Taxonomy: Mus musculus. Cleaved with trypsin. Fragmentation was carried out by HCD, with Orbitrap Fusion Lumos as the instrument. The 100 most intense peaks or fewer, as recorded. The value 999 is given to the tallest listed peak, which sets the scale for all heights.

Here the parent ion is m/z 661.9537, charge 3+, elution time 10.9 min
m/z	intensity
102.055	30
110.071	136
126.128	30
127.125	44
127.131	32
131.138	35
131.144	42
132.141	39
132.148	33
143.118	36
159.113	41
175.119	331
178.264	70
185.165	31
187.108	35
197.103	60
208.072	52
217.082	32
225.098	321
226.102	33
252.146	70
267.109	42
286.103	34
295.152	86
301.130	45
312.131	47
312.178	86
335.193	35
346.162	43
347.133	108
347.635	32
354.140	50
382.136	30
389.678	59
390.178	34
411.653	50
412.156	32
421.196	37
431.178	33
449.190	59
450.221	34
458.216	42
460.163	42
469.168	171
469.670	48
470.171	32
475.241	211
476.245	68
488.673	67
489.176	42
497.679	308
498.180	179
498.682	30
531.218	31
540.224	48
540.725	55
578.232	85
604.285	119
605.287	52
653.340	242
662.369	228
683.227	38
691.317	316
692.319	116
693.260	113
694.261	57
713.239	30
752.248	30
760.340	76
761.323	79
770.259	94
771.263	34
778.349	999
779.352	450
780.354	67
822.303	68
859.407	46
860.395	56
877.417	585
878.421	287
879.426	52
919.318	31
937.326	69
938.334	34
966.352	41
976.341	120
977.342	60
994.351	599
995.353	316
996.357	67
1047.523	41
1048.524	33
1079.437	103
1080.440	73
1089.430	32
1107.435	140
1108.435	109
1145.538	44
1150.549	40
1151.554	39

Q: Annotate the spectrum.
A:
mz,ion
175.119,y1
312.178,y2
475.241,y3
604.285,y4
691.317,y5
346.162,y5^2
778.349,y6
389.678,y6^2
877.417,y7
1047.523,y9
225.098,b2
312.131,b3
449.190,b4
578.232,b5
693.260,b6
347.133,b6^2
822.303,b7
411.653,b7^2
937.326,b8
469.168,b8^2
994.351,b9
497.679,b9^2
1107.435,b10
295.152,y2-NH3
458.216,y3-NH3
760.340,y6-H2O
761.323,y6-NH3
859.407,y7-H2O
860.395,y7-NH3
431.178,b4-H2O
919.318,b8-H2O
460.163,b8-H2O^2
976.341,b9-H2O
488.673,b9-H2O^2
1089.430,b10-H2O
197.103,a2
421.196,a4
966.352,a9
1079.437,a10
159.113,internal VS-CO
187.108,internal VS
217.082,internal SE
267.109,internal HE
301.130,internal YH
354.140,internal SHE
382.136,internal HED
102.055,Imm-E
110.071,Imm-H
126.128,reporter
127.125,reporter
127.131,reporter
131.138,reporter
131.144,reporter
132.141,reporter
132.148,reporter
226.102,b2 iso1
347.635,b6^2 iso1
390.178,y6^2 iso1
412.156,b7^2 iso1
469.670,b8^2 iso1
470.171,b8^2 iso2
476.245,y3 iso1
489.176,b9-H2O^2 iso1
498.180,b9^2 iso1
498.682,b9^2 iso2
605.287,y4 iso1
692.319,y5 iso1
694.261,b6 iso1
779.352,y6 iso1
780.354,y6 iso2
878.421,y7 iso1
879.426,y7 iso2
938.334,b8 iso1
977.342,b9-H2O iso1
995.353,b9 iso1
996.357,b9 iso2
1048.524,y9 iso1
1080.440,a10 iso1
1108.435,b10 iso1

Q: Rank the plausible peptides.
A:
#1 SHSHEDEDGIVSSEYHR (99%)

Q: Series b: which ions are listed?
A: b2, b3, b4, b5, b6, b7, b8, b9 and b10.

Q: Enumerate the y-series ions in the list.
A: y1, y2, y3, y4, y5, y6, y7 and y9.

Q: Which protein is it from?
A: Histidine rich calcium binding protein (Hrc, G5E8J6), residues 139 to 155.